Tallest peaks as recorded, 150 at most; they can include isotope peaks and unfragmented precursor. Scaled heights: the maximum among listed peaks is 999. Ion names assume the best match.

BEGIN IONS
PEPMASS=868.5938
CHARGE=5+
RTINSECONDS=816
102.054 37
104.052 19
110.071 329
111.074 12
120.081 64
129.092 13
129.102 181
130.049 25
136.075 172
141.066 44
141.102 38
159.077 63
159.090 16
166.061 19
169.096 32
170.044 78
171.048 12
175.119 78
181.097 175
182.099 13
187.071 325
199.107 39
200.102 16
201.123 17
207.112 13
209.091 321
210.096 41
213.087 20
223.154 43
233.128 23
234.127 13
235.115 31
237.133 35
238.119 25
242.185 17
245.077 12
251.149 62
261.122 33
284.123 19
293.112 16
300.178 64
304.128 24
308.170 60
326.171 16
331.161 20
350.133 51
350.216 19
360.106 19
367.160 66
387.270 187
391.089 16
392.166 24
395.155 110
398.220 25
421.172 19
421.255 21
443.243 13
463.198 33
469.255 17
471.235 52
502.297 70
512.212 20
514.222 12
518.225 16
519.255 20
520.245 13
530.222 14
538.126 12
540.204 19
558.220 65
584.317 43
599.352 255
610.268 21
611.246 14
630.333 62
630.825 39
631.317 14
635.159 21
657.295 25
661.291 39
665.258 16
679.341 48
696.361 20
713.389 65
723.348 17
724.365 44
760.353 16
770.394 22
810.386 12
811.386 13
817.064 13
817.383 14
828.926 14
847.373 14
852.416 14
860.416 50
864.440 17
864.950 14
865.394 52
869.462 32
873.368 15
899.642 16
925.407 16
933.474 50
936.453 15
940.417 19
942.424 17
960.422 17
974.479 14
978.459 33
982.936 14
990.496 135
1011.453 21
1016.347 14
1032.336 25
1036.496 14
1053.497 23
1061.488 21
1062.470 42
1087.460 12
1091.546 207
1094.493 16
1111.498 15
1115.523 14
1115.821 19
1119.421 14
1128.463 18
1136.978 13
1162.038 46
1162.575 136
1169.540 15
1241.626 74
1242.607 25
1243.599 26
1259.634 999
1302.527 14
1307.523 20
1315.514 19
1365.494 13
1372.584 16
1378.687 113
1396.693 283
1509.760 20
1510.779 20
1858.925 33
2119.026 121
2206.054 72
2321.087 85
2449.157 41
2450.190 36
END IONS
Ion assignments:
- 175.119: y1
- 387.270: y3
- 502.297: y4
- 599.352: y5
- 300.178: y5^2
- 713.389: y6
- 933.474: y8
- 990.496: y9
- 1091.546: y10
- 1162.575: y11
- 1259.634: y12
- 1396.693: y13
- 1509.760: y14
- 828.926: y15^2
- 864.440: y16^2
- 1858.925: y17
- 2119.026: y19
- 2206.054: y20
- 2321.087: y21
- 2449.157: y22
- 817.064: y22^3
- 284.123: b3
- 696.361: y6-NH3
- 1241.626: y12-H2O
- 1242.607: y12-NH3
- 1378.687: y13-H2O
- 209.091: b2-H2O
- 395.155: b4-H2O
- 558.220: b5-H2O
- 865.394: b8-H2O
- 978.459: b9-H2O
- 102.054: a1
- 199.107: a2
- 141.066: internal TG-H2O
- 141.102: internal PA-CO
- 159.077: internal TG
- 169.096: internal PA
- 187.071: internal GE
- 213.087: internal PD
- 223.154: internal HI-CO
- 233.128: internal PY-CO
- 237.133: internal VH
- 242.185: internal IK
- 245.077: internal DE
- 251.149: internal HI
- 261.122: internal PY
- 293.112: internal EY
- 308.170: internal AVH
- 326.171: internal PDL
- 331.161: internal KDS
- 350.133: internal GEY
- 350.216: internal VHI
- 391.089: internal C(+57.02)DD
- 398.220: internal FIH
- 421.172: internal GEYA
- 421.255: internal AVHI
- 463.198: internal PYMA
- 469.255: internal AFIH
- 471.235: internal YAVH
- 518.225: internal PGEYA
- 538.126: internal M(+15.99)C(+57.02)DD
- 610.268: internal PYMAF
- 723.348: internal PYMAFI
- 104.052: imm M
- 110.071: imm H
- 120.081: imm F
- 136.075: imm Y
- 111.074: imm H iso1
- 210.096: b2-H2O iso1
- 864.950: y16^2 iso1
Peptide: EPGEYAVHIM(+15.99)C(+57.02)DDEDIKDSPYMAFIHPATGGYNPDLVR, 95%
Mods: oxidation on M10 and carbamidomethylation on C11 | Elemental formula: C190H280N48O63S3 | Matched intensity: 73% | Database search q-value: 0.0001 | Neutral mass: 4337.933 Da | Order not fixed by the main ion series: E1-G3, E4-I16, P20-Y21, G31-Y32, L36-V37

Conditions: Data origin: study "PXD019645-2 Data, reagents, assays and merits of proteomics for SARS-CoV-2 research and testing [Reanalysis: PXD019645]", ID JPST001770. Enzyme used for proteolysis: trypsin. Note that the instrument was Orbitrap Fusion Lumos.